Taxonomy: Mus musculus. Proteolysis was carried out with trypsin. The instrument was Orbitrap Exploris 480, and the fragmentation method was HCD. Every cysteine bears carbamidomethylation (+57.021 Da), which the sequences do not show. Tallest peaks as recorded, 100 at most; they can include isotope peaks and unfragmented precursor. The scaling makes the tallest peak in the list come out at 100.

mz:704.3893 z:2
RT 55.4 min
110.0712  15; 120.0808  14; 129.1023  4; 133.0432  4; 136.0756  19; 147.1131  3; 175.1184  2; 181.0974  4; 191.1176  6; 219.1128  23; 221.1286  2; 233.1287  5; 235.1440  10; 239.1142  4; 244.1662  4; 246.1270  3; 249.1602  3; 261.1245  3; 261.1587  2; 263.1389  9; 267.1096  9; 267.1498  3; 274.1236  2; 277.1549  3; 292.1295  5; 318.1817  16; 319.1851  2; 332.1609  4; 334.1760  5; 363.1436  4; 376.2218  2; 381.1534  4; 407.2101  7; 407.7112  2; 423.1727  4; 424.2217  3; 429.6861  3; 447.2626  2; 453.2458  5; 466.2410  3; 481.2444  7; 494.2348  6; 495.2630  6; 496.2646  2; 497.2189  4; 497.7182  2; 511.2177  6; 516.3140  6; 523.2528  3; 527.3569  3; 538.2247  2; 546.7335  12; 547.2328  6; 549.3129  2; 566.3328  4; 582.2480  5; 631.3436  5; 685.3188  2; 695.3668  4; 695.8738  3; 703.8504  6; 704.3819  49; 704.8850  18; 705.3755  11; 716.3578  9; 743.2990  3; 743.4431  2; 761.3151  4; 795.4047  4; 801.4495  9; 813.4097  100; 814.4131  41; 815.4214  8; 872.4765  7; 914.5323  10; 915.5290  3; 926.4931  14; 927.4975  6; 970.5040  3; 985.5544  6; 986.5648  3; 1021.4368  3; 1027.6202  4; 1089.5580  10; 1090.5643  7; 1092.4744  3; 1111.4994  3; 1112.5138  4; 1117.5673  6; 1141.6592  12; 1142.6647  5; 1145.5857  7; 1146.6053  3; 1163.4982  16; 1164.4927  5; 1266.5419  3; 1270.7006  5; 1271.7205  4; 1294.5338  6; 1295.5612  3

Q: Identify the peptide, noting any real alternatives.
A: HENIIGIN(+0.98)DIIR (confidence 0.90)

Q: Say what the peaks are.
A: 110.0712 [Imm-H], 175.1184 [y1], 239.1142 [a2], 267.1096 [b2], 363.1436 [b3-H2O], 381.1534 [b3], 466.2410 [a4], 494.2348 [b4], 516.3140 [y4], 631.3436 [y5], 695.3668 [precursor-H2O++], 695.8738 [precursor-H2O++ iso1], 704.3819 [precursor++], 704.8850 [precursor++ iso1], 801.4495 [y7], 914.5323 [y8], 915.5290 [y8 iso1], 1027.6202 [y9], 1141.6592 [y10], 1142.6647 [y10 iso1], 1270.7006 [y11]